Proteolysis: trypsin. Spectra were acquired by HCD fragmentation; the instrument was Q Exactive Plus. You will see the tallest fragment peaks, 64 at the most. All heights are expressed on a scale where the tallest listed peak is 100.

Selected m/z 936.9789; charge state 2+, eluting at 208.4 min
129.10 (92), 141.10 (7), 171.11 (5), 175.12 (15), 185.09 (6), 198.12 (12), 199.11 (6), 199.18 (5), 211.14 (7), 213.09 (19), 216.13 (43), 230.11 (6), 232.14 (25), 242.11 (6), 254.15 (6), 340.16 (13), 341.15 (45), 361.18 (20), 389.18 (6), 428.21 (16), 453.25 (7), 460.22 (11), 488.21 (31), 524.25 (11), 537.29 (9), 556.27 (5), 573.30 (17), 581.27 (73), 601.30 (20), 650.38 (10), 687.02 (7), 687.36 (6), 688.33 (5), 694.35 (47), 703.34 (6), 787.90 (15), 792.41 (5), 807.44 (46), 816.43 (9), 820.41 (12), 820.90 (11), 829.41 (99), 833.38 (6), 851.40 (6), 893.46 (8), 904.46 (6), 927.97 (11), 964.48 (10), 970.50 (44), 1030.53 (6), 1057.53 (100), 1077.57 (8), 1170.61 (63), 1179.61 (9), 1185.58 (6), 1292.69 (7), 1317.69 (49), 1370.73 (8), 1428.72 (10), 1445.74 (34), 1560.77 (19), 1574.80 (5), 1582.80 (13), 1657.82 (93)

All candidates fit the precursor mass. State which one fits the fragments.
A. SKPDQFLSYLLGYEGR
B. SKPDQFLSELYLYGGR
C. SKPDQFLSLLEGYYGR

Candidate A. The matched b and y ions number 23 for A, 17 for B and 16 for C.

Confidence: firm
Marked peaks: 171.11 internal LG, 175.12 y1, 185.09 internal PD-CO, 198.12 b2-H2O, 199.11 b2-NH3, 213.09 internal PD, 216.13 b2, 232.14 y2, 341.15 internal PDQ, 361.18 y3, 428.21 b4, 488.21 internal PDQF, 524.25 y4, 556.27 b5, 581.27 y5, 601.30 internal PDQFL, 688.33 internal PDQFLS, 694.35 y6, 703.34 b6, 807.44 y7, 816.43 b7, 820.41 y14-H2O++, 820.90 y14-NH3++, 829.41 y14++, 893.46 y15++, 927.97 prec-H2O++, 970.50 y8, 1057.53 y9, 1170.61 y10, 1179.61 b10, 1292.69 b11, 1317.69 y11, 1428.72 y12-NH3, 1445.74 y12, 1560.77 y13, 1657.82 y14